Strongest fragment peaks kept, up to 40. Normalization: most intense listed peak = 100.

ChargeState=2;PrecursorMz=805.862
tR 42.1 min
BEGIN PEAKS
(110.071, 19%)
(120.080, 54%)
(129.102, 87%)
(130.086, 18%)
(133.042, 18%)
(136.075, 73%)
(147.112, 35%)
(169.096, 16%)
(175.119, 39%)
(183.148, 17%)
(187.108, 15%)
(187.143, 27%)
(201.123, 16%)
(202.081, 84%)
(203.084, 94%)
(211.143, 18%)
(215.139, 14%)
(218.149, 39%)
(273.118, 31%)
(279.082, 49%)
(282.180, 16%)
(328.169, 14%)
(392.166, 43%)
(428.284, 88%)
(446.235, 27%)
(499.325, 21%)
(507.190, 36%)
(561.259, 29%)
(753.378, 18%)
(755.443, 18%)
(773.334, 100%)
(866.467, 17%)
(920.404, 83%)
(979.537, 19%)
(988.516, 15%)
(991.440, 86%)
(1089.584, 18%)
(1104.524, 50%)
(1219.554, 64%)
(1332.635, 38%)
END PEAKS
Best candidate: M[+15.9949]MLDLAFPDDEAAR
Chance of being right: 60%
Competing matches: MM[+15.9949]LDLAFPDDEAAR (confidence 40%)
The fragments leave the site open.
Ions assigned, taking the likeliest candidate: 175.119 = y1, 446.235 = y4, 561.259 = y5, 773.334 = y7, 920.404 = y8, 991.440 = y9, 1104.524 = y10, 1219.554 = y11, 1332.635 = y12, 279.082 = b2, 392.166 = b3, 507.190 = b4, 328.169 = b3-64, 120.080 = F immonium

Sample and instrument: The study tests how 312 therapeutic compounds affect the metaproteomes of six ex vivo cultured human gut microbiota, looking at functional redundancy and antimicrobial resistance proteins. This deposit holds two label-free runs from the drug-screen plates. Digestion protease: trypsin. Measured on Orbitrap Exploris 480 (HCD).